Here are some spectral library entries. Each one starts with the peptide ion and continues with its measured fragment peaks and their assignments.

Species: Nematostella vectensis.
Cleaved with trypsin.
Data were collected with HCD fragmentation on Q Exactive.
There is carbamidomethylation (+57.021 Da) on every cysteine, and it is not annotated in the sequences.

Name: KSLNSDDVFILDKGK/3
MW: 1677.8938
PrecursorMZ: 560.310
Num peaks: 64
120.081 100 immonium F
129.103 50 y1-H2O
130.087 4 y1-NH3
136.076 8
143.119 2
147.114 6 y1
155.082 7
159.078 4
173.130 6 SL-CO internal
183.150 6
186.125 3 y2-H2O
187.073 5
187.109 4 y2-NH3
197.131 4
199.181 10 IL-CO internal
201.124 7 SL internal
204.135 10 y2
211.146 4
215.141 4
226.119 9
227.177 6 IL internal
228.136 5 LN internal
229.156 17
233.166 14 FI-CO internal
244.130 10 DK internal
247.146 2 VF internal
261.162 6 FI internal
272.161 29 y5-NH3^2
314.221 4 y3-H2O
315.212 2
316.190 5
332.230 21 y3
337.218 4 y6^2
339.206 4
357.216 3 LDK internal
368.677 6
376.192 2
410.754 2 y7^2
414.239 4 LDKG internal
426.244 2
447.258 18 y4
448.267 3
489.279 4
542.337 5 y5-H2O
645.326 4 b6
647.399 5
673.427 36 y6
719.327 2
736.351 17
737.364 5
743.335 6 b7-NH3
760.348 35 b7
775.918 2 y14^2
820.495 19 y7
842.406 6 b8-NH3
849.434 11
859.416 29 b8
861.438 4
876.475 4
879.441 2
892.424 5
989.475 2 b9-NH3
1006.490 19 b9
1119.582 2 b10
P(correct): 0.99

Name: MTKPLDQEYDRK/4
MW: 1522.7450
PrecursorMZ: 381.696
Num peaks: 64
110.072 18
114.092 6
120.082 11
129.103 100 y1-H2O
130.087 14 y1-NH3
132.102 3
133.061 4
136.076 25 immonium Y
141.103 3
147.113 23 y1
155.118 3
157.134 10
159.113 94
173.129 15
175.120 15
183.113 3
183.150 15
187.109 20
187.145 10
197.129 4
201.123 11
211.145 5
212.141 5
215.139 5
218.151 5
246.182 3
267.108 3
272.173 19
290.147 4
303.215 4 y2
307.146 3
312.158 5
330.166 4
335.207 4
337.711 3
340.715 6
347.230 13
399.654 3
426.730 3
446.298 4
448.214 4
450.176 4
458.198 4
476.227 14
477.221 4 y7^2
482.268 4
483.280 4
483.698 4
501.313 11
505.220 3
505.720 4
506.207 3
514.223 5
547.310 13
557.330 5
575.341 50
581.311 4 y4
582.291 20 y9^2
628.307 3
630.350 3
648.352 14
710.343 11 y5
814.937 3
1066.498 3
P(correct): 0.99